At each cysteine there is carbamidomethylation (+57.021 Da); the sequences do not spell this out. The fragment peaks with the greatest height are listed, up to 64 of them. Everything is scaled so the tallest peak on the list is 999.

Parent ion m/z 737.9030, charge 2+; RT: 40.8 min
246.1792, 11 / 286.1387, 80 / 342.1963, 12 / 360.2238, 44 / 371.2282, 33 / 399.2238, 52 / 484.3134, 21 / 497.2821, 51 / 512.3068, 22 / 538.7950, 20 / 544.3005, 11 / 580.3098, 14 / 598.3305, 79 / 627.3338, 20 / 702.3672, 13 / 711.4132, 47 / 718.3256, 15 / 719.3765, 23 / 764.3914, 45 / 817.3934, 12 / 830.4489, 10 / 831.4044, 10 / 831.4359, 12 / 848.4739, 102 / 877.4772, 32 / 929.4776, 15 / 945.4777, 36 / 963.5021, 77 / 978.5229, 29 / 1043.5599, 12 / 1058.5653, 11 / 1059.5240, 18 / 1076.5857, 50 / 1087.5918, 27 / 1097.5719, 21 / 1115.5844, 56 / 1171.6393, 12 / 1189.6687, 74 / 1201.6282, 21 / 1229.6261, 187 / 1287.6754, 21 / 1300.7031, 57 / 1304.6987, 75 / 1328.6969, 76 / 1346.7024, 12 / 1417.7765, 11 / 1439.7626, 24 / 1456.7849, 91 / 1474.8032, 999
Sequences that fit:
  GLDLLDHLTHNVK [almost certain, 99%]
Molecular formula: C65H107N19O20
Precursor error: -1.7 ppm
Share of listed intensity explained: 87%
From protein: 4-hydroxyphenylpyruvate dioxygenase (CCNA_02616, A0A0H3CB33)
Position in protein: 158-170
Organism: Caulobacter vibrioides
Precursor neutral mass: 1473.791 Da
Ion assignments:
246.1792, 11 y2 / 286.1387, 80 b3 / 342.1963, 12 unknown / 360.2238, 44 y3 / 371.2282, 33 a4 / 399.2238, 52 b4 / 484.3134, 21 a5 / 497.2821, 51 y4 / 512.3068, 22 b5 / 538.7950, 20 y9²⁺ / 544.3005, 11 unknown / 580.3098, 14 unknown / 598.3305, 79 y5 / 627.3338, 20 b6 / 702.3672, 13 unknown / 711.4132, 47 y6 / 718.3256, 15 unknown / 719.3765, 23 unknown / 764.3914, 45 b7 / 817.3934, 12 unknown / 830.4489, 10 unknown / 831.4044, 10 unknown / 831.4359, 12 unknown / 848.4739, 102 y7 / 877.4772, 32 b8 / 929.4776, 15 unknown / 945.4777, 36 unknown / 963.5021, 77 y8 / 978.5229, 29 b9 / 1043.5599, 12 unknown / 1058.5653, 11 y9-H2O / 1059.5240, 18 unknown / 1076.5857, 50 y9 / 1087.5918, 27 a10 / 1097.5719, 21 b10-H2O / 1115.5844, 56 b10 / 1171.6393, 12 unknown / 1189.6687, 74 y10 / 1201.6282, 21 a11 / 1229.6261, 187 b11 / 1287.6754, 21 y11-NH3 / 1300.7031, 57 a12 / 1304.6987, 75 y11 / 1328.6969, 76 b12 / 1346.7024, 12 unknown / 1417.7765, 11 y12 / 1439.7626, 24 unknown / 1456.7849, 91 unknown / 1474.8032, 999 precursor

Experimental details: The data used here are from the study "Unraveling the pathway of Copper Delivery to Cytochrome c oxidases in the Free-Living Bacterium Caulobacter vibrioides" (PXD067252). The sample was obtained from Caulobacter vibrioides NA1000. Sample details: strain: NA1000; material: whole cells. The protease used was trypsin. MS used: timsTOF Pro.